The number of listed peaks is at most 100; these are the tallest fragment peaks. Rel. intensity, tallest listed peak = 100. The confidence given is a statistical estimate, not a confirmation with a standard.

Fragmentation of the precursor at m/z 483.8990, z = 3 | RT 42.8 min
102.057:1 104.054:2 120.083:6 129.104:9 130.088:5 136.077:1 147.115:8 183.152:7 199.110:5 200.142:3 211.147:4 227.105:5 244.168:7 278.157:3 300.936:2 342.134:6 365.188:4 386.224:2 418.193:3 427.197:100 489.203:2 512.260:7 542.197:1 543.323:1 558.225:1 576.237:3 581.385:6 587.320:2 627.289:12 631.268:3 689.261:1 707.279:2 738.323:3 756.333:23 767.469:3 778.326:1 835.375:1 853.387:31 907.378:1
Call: SAHGDYFELADPK [fairly high]
Monoisotopic mass: 1448.6572 Da
Precursor mass error: +12.4 ppm
Explained intensity: 14%
Cleavages seen: 4 of 12
Measured neutral mass: 1448.675 Da
Residues whose order the peaks leave open: S1-F7, L9-D11
Fragment annotation: {"imm(E)": 102.057, "imm(F)": 120.083, "y1-H2O": 129.104, "y1-NH3": 130.088, "imm(Y)": 136.077, "y1": 147.115, "y2": 244.168, "y5": 543.323, "b7": 778.326}

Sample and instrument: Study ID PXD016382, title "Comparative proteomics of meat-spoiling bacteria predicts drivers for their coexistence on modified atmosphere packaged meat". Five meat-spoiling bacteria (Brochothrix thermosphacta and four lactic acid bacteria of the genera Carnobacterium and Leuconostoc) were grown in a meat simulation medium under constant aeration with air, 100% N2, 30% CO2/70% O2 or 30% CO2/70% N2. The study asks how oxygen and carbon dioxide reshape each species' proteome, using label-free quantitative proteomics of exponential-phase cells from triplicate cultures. Conditions of this sample: material: bacterial cells; medium: meat simulation medium; time: exponential growth phase. Protease used: trypsin. How were the spectra acquired? On Q Exactive HF-X, using HCD.